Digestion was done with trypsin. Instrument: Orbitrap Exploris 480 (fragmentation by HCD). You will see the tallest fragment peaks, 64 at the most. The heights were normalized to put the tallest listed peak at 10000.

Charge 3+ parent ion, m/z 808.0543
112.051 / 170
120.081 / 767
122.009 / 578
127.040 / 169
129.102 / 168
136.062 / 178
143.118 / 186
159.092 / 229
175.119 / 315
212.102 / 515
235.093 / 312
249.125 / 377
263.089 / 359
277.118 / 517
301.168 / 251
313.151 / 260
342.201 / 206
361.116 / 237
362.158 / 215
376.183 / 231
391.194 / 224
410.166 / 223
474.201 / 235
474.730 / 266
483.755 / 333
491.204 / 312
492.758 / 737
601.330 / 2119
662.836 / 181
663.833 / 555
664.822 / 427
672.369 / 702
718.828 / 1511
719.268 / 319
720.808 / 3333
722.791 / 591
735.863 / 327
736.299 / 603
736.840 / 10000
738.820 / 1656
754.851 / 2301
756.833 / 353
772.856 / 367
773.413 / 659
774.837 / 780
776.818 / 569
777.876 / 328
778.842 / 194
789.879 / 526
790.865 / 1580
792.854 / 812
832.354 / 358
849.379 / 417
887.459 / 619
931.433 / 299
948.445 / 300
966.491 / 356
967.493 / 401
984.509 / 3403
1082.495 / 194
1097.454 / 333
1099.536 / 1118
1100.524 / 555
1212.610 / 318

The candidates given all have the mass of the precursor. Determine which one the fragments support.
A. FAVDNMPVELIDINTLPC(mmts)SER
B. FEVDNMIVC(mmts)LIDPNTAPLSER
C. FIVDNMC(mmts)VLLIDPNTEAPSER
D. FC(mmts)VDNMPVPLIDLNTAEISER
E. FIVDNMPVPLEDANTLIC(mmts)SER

It is B, FEVDNMIVC(mmts)LIDPNTAPLSER.

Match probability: 0.99
Matched peaks:
| m/z | ion |
|---|---|
| 175.119 | y1 |
| 391.194 | y3 |
| 601.330 | y5 |
| 301.168 | y5²⁺ |
| 672.369 | y6 |
| 773.413 | y7 |
| 887.459 | y8 |
| 984.509 | y9 |
| 492.758 | y9²⁺ |
| 1099.536 | y10 |
| 1212.610 | y11 |
| 277.118 | b2 |
| 376.183 | b3 |
| 736.299 | b6 |
| 849.379 | b7 |
| 948.445 | b8 |
| 1097.454 | b9 |
| 967.493 | y9-NH3 |
| 483.755 | y9-H2O²⁺ |
| 719.268 | b6-NH3 |
| 832.354 | b7-NH3 |
| 931.433 | b8-NH3 |
| 249.125 | a2 |
| 313.151 | internal PNT |
| 342.201 | internal LID |
| 361.116 | internal DNM |
| 362.158 | internal IVC(mmts) |
| 474.201 | internal DNMI |
| 120.081 | F immonium |